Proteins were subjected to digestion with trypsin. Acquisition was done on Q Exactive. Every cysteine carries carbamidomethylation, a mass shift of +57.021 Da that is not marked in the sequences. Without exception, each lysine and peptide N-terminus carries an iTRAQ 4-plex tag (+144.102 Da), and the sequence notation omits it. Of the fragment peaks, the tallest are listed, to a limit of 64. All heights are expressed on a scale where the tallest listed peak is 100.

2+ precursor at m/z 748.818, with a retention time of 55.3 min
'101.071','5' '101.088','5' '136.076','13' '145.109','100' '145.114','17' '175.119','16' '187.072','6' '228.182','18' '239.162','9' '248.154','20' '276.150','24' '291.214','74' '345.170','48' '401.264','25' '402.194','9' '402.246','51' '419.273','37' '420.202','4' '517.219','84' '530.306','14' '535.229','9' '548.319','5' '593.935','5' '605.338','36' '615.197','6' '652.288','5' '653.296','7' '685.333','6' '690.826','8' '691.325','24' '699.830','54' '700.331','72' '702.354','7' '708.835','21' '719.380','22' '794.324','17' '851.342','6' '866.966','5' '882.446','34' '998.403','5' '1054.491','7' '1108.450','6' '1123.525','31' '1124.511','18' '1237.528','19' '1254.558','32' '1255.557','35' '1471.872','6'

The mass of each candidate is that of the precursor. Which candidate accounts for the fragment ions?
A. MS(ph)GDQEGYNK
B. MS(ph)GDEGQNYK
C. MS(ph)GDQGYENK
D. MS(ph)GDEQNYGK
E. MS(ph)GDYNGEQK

Answer: E
Matches (b and y ions) = 5 for A, 5 for B, 5 for C, 5 for D and 9 for E.

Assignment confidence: secure
Fragment matches: imm(Q) = 101.071, imm(Y) = 136.076, intact tag = 145.109, int(GE) = 187.072, a1 = 248.154, b1 = 276.150, y1 = 291.214, b2-H3PO4 = 345.170, y2-H2O = 401.264, b3-H3PO4 = 402.194, y2-NH3 = 402.246, y2 = 419.273, b4-H3PO4 = 517.219, y3-H2O = 530.306, y3 = 548.319, y4 = 605.338, b4 = 615.197, p-H3PO4++ = 699.830, p-H3PO4++ M+1 = 700.331, y5-NH3 = 702.354, y5 = 719.380, b6-H3PO4 = 794.324, b7-H3PO4 = 851.342, y6 = 882.446, y8 = 1054.491, b9-H3PO4 = 1108.450